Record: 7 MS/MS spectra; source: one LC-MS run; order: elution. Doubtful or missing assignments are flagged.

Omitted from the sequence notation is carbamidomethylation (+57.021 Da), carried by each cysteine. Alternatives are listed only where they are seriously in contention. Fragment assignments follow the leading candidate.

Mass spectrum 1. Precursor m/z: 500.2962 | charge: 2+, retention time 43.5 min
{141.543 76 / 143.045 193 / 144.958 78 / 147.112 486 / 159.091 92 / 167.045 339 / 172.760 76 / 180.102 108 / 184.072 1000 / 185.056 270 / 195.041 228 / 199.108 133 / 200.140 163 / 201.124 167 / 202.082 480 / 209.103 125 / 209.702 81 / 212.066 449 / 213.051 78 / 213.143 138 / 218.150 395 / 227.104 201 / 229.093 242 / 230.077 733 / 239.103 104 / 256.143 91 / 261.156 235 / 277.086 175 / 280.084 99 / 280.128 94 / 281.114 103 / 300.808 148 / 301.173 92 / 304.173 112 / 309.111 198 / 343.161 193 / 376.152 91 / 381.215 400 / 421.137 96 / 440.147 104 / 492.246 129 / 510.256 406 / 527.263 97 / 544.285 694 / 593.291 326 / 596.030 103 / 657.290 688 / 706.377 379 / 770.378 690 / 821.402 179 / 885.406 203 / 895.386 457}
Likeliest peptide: not identified

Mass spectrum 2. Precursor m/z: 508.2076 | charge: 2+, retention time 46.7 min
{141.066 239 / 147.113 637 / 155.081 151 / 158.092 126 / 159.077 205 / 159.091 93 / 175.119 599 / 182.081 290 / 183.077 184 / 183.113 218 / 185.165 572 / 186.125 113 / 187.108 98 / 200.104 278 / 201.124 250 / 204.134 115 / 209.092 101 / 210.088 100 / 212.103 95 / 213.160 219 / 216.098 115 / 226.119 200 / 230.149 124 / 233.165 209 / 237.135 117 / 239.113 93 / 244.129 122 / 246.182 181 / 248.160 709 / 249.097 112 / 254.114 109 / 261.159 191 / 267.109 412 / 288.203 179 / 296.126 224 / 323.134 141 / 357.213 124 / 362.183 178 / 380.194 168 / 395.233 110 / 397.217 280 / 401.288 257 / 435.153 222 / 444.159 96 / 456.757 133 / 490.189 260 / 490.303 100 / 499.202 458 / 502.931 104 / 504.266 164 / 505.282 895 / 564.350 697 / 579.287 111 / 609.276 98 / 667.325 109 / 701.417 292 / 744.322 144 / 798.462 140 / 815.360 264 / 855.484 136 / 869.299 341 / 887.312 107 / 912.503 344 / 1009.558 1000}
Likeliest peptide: no confident match

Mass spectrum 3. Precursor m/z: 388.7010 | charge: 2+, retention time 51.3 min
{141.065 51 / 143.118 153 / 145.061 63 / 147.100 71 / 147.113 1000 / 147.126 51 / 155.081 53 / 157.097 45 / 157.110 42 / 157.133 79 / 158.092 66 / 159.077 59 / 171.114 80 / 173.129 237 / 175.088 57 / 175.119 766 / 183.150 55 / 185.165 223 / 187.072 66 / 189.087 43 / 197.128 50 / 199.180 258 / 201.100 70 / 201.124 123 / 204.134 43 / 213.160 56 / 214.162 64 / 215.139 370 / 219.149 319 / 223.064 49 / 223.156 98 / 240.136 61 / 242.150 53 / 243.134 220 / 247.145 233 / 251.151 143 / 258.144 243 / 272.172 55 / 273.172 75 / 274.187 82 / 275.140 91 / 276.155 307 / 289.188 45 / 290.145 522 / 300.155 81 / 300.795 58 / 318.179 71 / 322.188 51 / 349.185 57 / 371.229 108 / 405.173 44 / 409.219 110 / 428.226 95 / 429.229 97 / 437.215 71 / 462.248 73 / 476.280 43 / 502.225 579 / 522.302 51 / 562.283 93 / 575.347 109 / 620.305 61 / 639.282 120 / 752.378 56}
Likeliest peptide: none found

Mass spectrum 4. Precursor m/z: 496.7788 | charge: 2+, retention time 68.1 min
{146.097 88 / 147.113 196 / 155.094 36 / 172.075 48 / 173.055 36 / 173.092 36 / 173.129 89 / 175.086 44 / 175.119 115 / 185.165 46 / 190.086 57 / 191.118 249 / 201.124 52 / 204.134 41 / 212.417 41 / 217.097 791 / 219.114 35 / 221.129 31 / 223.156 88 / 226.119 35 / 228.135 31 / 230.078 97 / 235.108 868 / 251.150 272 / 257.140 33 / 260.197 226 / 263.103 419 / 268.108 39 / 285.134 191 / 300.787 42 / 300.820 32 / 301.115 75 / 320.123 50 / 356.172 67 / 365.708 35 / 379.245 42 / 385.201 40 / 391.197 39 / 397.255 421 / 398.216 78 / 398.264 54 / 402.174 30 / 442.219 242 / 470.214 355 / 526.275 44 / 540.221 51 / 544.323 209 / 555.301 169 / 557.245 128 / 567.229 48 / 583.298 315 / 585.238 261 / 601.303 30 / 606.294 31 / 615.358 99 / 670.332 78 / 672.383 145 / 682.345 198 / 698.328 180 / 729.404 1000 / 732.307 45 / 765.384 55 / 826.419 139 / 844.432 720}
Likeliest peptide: no reliable match
A peptide near this m/z would explain some peaks: FDGGAFHLK/2 at m/z 496.25, with y1 147.113, y2 260.197, b2 263.103, b3 320.123, y3 397.255, y4 544.323, y5 615.358, y6 672.383, y7 729.404, b7 732.307, y8 844.432

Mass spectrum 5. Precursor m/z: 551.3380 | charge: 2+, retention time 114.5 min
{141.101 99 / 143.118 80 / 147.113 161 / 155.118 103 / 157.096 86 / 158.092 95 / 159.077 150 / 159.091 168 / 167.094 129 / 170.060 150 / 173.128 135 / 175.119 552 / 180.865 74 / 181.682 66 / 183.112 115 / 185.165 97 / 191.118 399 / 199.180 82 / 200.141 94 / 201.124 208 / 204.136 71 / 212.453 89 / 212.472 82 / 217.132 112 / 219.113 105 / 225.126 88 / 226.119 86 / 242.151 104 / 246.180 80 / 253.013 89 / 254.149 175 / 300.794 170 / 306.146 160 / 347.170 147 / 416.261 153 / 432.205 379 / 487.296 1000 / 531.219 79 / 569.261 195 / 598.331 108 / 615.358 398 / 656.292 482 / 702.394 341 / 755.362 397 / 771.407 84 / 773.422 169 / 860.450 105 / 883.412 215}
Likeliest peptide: no reliable match

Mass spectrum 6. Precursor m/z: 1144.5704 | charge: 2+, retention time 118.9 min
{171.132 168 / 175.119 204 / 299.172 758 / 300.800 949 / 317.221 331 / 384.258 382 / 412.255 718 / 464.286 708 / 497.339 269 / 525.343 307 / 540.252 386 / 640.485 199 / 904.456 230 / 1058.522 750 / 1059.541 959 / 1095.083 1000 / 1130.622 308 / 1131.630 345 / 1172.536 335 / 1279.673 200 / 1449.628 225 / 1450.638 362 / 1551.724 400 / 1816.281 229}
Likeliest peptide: no confident match

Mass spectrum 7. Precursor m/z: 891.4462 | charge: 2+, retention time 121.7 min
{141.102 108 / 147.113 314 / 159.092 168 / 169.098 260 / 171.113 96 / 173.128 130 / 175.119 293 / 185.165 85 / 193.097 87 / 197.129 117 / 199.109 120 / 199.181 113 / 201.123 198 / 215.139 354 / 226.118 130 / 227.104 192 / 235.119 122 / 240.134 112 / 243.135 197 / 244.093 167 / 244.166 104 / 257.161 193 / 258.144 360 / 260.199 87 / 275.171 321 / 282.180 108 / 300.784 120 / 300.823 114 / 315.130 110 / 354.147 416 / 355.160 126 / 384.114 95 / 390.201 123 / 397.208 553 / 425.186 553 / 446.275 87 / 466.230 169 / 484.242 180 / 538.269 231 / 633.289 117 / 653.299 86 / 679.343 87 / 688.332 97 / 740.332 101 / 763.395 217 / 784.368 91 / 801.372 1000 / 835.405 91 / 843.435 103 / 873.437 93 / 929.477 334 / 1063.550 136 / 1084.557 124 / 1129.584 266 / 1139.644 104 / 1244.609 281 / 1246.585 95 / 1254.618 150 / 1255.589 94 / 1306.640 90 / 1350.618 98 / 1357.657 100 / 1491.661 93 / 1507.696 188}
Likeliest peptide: unassigned

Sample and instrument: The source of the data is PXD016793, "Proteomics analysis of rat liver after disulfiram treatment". Sample origin: Rattus norvegicus. Sample details: strain: Sprague-Dawley; material: liver; treatment: disulfiram; dose: 100 mg/kg body weight; medium: standard diet; time: 12 weeks. The proteins were cleaved with trypsin. Note that the data were acquired on Q Exactive with HCD fragmentation.